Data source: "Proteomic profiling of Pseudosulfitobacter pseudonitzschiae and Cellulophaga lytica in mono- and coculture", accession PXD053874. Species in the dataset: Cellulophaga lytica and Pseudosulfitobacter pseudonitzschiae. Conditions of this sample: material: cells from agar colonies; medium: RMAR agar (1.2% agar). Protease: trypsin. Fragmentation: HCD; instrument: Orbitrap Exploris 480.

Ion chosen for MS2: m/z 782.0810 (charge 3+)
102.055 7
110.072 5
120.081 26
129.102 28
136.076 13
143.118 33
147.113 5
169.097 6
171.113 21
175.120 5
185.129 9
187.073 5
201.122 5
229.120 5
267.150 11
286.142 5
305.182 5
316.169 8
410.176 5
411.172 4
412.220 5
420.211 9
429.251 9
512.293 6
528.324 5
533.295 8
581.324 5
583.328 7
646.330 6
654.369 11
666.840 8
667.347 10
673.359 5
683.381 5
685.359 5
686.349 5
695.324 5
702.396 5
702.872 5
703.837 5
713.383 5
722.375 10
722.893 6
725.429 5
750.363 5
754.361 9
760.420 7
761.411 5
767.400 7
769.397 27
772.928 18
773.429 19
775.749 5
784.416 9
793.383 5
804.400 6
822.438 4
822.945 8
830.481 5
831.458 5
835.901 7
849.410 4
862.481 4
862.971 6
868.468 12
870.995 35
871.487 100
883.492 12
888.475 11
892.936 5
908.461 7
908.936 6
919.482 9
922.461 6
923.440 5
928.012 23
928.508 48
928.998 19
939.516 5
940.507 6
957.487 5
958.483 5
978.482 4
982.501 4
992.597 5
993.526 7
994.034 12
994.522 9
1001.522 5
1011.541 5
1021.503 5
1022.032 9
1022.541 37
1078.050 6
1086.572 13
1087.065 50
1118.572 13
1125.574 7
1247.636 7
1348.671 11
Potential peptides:
- IAVTNGEVVITETEQNILDASK 90%
Elemental formula: C100H170N26O38
Mass error: +1.8 ppm
Share of listed intensity explained: 18%
Protein's organism: Cellulophaga lytica
Stretches of unproven order: I1-A2, V3-E7, T11-E12, T13-E14, N16-I17, A20-S21
Assignments: 102.055 = Imm-E | 129.102 = y1-H2O | 147.113 = y1 | 185.129 = b2 | 267.150 = y5 2+ | 305.182 = y3 | 420.211 = y4 | 533.295 = y5 | 667.347 = b7-H2O | 685.359 = b7 | 722.375 = y13-H2O 2+ | 760.420 = y7 | 767.400 = b8-NH3 | 784.416 = b8 | 883.492 = b9 | 888.475 = y8 | 1022.032 = y19-H2O 2+ | 1118.572 = y10 | 1348.671 = y12
Likely co-fragmented peptide: APFIVFKDADIDAAVDAALHSR/3 at m/z 781.41, with 169.097 = b2 | 175.120 = y1 | 316.169 = b3 | 429.251 = b4 | 512.293 = y4 | 654.369 = y6 | 769.397 = y7 | 868.468 = y8 | 1125.574 = y11